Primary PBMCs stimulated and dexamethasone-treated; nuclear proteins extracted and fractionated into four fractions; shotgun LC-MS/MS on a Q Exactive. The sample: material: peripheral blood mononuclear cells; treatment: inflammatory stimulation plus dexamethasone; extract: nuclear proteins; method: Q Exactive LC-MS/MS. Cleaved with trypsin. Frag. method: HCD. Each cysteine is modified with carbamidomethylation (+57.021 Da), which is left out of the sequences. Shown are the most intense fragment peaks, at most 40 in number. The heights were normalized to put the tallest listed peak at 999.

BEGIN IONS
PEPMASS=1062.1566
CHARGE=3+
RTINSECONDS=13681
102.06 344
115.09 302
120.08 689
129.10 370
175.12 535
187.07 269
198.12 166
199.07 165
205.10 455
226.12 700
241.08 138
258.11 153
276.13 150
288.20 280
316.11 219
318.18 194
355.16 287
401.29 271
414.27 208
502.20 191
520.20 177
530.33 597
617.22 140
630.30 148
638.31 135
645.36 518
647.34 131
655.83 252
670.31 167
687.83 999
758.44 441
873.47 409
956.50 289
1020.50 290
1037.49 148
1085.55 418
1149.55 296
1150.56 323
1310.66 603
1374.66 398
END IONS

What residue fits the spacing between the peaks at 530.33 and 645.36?
For a gap of 115.03, the match is aspartate (D), with residue mass 115.03.

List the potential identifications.
FGAEDLFKELEGEESEPQEM(+15.99)DIDEILR, firm

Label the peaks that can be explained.
102.06 E immonium, 120.08 F immonium, 175.12 y1, 187.07 int(EG), 198.12 int(PQ-CO), 205.10 b2, 226.12 int(PQ), 258.11 int(QE), 276.13 b3, 288.20 y2, 316.11 int(AED), 355.16 int(EPQ), 401.29 y3, 502.20 b5-H2O, 520.20 b5, 530.33 y4, 617.22 int(PQEM(+15.99)D), 630.30 y10-H2O 2+, 645.36 y5, 655.83 y11-CH4SO 2+, 687.83 y11 2+, 758.44 y6, 873.47 y7, 956.50 y8-CH4SO, 1020.50 y8, 1037.49 b9, 1085.55 y9-CH4SO, 1149.55 y9, 1150.56 y9 M+1, 1310.66 y11-CH4SO, 1374.66 y11